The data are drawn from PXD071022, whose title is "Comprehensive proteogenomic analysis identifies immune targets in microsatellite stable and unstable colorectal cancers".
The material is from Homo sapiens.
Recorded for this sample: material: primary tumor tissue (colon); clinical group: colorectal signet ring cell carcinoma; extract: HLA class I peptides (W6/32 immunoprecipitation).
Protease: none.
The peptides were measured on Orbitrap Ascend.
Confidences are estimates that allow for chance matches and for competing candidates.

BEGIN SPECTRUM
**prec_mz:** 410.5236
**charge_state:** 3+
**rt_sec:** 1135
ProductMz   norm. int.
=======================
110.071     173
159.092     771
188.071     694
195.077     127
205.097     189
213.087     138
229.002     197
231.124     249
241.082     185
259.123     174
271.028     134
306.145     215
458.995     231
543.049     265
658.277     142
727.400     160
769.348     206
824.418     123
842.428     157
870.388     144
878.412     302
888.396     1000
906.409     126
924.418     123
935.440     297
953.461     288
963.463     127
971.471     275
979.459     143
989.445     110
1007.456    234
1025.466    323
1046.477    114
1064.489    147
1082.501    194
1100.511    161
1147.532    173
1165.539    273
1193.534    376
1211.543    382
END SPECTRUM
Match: EEEDRKHTW
Confidence in the match: near certain
Modified residues: none
Molecular formula: C52H76N16O19
Mass error: +1.4 ppm
Share of listed intensity explained: 40%
Protein match: Pre-mRNA-processing factor 6 (PRPF6, O94906)
Taxon: Homo sapiens
Stretches of unproven order: R5-H7
Peak labels:
ion	m/z
y1	205.097
y2	306.145
y5	727.400
y6	842.428
y7	971.471
y8	1100.511
b7	924.418
b8	1025.466
y6-H2O	824.418
y7-H2O	953.461
y8-H2O	1082.501
b2-H2O	241.082
b6-H2O	769.348
b7-H2O	906.409
b8-H2O	1007.456
H immonium	110.071
W immonium	159.092